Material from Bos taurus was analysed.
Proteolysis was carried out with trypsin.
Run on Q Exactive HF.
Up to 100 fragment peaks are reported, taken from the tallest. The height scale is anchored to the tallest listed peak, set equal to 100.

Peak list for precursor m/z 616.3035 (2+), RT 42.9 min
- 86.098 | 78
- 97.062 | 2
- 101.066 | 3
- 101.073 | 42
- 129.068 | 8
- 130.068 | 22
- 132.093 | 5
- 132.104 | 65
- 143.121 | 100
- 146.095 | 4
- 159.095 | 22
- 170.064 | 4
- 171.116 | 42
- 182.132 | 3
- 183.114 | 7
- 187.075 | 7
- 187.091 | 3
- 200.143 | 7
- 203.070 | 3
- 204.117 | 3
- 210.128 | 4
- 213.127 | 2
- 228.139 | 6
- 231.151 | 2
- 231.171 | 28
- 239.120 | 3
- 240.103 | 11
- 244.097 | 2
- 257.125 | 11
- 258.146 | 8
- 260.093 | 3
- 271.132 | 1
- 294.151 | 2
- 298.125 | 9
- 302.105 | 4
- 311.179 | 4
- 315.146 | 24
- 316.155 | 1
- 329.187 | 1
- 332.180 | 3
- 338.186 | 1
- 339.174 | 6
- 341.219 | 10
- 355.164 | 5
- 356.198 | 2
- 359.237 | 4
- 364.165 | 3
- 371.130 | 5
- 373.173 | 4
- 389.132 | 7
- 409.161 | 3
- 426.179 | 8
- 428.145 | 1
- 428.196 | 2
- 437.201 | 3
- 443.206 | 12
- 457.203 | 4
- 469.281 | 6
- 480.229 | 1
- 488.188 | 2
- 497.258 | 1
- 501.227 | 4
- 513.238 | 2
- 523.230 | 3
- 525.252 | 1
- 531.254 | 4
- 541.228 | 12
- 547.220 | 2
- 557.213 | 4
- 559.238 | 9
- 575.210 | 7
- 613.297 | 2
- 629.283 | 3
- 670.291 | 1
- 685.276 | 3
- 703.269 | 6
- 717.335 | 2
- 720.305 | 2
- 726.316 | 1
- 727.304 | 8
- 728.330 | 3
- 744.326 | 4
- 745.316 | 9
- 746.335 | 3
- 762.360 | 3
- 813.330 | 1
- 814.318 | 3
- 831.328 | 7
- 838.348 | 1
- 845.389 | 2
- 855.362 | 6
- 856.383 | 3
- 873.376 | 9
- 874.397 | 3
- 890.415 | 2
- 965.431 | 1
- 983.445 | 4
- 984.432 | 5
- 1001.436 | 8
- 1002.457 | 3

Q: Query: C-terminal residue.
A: Leucine or isoleucine, written L/I.

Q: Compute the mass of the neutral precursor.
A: M = (m/z − 1.00728) × 2 = 1230.592 Da.

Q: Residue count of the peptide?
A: Number of residues: 11.

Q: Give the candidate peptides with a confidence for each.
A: GLSDGEWQQVL (prob. 99%)

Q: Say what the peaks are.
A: 132.104 [y1], 231.171 [y2], 171.116 [b2], 258.146 [b3], 373.173 [b4], 559.238 [b6], 745.316 [b7], 873.376 [b8], 1001.436 [b9], 341.219 [y3-H2O], 469.281 [y4-H2O], 355.164 [b4-H2O], 541.228 [b6-H2O], 727.304 [b7-H2O], 855.362 [b8-H2O], 143.121 [a2], 257.125 [int(QQ)], 315.146 [int(WQ)], 389.132 [int(SDGE)], 443.206 [int(WQQ)], 86.098 [L/I immonium]

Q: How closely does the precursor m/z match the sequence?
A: The calculated m/z comes out at 616.3013, for an error of +3.6 ppm.

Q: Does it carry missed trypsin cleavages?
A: None.